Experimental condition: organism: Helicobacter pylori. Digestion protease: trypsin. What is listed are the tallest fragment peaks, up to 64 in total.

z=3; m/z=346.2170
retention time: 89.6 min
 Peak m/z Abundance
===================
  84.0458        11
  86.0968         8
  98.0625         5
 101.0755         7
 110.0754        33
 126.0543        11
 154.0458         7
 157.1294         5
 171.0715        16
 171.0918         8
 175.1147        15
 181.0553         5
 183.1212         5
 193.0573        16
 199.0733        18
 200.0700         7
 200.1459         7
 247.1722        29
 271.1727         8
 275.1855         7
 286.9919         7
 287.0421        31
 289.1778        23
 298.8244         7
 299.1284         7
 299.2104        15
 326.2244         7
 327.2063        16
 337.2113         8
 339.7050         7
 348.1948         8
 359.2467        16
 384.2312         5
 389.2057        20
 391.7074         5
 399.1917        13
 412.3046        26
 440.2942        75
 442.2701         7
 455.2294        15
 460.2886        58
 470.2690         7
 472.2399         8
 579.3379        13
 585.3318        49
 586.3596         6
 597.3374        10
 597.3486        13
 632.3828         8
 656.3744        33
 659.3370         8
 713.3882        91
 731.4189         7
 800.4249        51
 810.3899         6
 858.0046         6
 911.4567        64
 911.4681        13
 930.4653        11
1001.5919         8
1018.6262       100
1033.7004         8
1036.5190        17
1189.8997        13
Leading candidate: RAVLHTALR
Assignment confidence: near certain
PTMs: none
Backbone bonds with an ion: 5 of 8
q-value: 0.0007
From protein: Glucose-6-phosphate isomerase (pgi, O25781)
Protein positions: 89-97
Organism: Helicobacter pylori
Observed mass: 1035.629 Da
Assigned peaks:
b(4)+: 440.2942
y(4)+: 460.2886
a(4)+: 412.3046
b(5)++: 289.1778
b(3)+: 327.2063
y(3)+: 359.2467
y(1)+: 175.1147
a(3)+: 299.2104
y(5)-H2O+: 579.3379
y(5)+: 597.3486
immonium L/I: 86.0968
y(2)-NH3+: 271.1727
a(2)+: 200.1459
b(6)++: 339.7050
y(4)-H2O+: 442.2701
b(7)-H2O+: 731.4189